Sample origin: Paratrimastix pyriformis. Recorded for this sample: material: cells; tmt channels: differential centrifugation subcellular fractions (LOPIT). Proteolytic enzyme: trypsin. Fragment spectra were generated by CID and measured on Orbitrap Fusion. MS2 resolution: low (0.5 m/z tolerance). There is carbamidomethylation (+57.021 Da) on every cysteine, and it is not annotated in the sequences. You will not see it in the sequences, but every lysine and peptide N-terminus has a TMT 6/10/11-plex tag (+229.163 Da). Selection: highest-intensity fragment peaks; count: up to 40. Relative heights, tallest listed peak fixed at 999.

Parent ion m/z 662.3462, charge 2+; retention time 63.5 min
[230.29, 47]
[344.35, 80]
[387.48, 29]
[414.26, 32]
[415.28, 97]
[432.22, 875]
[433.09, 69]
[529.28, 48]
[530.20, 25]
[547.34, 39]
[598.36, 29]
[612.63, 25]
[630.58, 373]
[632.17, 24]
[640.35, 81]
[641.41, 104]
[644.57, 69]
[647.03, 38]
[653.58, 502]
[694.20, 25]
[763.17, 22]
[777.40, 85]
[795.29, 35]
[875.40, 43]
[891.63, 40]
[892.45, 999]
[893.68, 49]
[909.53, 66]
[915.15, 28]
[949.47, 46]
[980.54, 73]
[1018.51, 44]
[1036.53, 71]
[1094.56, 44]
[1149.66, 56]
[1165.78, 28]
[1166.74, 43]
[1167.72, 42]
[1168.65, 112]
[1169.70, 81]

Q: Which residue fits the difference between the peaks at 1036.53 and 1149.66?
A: The match is leucine or isoleucine (L/I): gap 113.13, residue mass 113.08.

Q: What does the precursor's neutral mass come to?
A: Mass (neutral) 1322.678 Da, computed as (m/z − 1.00728) × 2.

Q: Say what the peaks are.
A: b1 at 344.35, y4-H2O at 414.26, b2 at 415.28, y4 at 432.22, y4 M+1 at 433.09, y5 at 547.34, b4 at 630.58, precursor-H2O^2+ at 653.58, b5 at 777.40, y7 at 795.29, b6-NH3 at 875.40, b6 at 892.45, y8 at 909.53, b7 at 949.47, y9 at 980.54, b8-H2O at 1018.51, b8 at 1036.53, b9 at 1149.66

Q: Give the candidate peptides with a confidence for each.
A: NANTFDGSLR
Reliability: 99%

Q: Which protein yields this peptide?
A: Sister chromatid cohesion protein (PAPYR_11851, A0ABQ8U2Y3), residues 507 to 516.

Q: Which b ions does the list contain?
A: b1, b2, b4, b5, b6, b7, b8 and b9.

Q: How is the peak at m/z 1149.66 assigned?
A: The peak at m/z 1149.66 comes from b9, that is, the first 9 residues (NANTFDGSL), charge 1+.

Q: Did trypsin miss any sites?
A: No.